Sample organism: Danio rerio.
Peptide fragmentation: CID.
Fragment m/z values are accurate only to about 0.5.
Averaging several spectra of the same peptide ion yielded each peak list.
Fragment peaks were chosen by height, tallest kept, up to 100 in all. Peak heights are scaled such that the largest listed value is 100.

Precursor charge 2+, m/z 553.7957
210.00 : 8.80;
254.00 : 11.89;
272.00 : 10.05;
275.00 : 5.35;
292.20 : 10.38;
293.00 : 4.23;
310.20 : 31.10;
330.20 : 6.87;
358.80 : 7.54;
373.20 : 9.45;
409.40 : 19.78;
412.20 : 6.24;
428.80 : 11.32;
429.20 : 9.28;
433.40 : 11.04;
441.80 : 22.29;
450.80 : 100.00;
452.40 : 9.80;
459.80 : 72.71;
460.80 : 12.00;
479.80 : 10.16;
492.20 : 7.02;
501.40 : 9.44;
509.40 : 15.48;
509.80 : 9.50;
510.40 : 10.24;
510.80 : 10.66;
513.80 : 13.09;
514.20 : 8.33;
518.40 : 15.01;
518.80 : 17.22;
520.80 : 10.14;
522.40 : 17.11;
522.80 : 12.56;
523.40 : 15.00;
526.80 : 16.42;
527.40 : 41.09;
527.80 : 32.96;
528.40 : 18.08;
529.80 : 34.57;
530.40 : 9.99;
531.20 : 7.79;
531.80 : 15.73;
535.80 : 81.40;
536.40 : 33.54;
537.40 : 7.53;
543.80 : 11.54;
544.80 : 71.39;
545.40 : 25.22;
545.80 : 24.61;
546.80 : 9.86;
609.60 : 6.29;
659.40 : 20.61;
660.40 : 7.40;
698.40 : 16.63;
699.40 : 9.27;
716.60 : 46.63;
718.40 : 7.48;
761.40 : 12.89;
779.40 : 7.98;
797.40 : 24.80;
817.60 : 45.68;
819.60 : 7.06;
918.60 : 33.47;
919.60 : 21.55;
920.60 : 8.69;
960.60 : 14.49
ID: STTTGHLVYK
Estimated confidence: almost certain, 99%
Modified residues: none
Molecular formula: C49H79N13O16
Share of listed intensity explained: 38%
Cleavages seen: 8 of 9
Fragment ions: y2 = 310.20; y3 = 409.40; y4 = 522.40; y5 = 659.40; y5²⁺ = 330.20; y6 = 716.60; y6²⁺ = 358.80; y7 = 817.60; y8 = 918.60; y8²⁺ = 459.80; b7 = 698.40; b8 = 797.40; b9 = 960.60; y2-H2O = 292.20; b4-H2O = 373.20; b8-H2O = 779.40; parent-H2O²⁺ = 544.80; y5+i = 660.40; b7+i = 699.40; y8+i = 919.60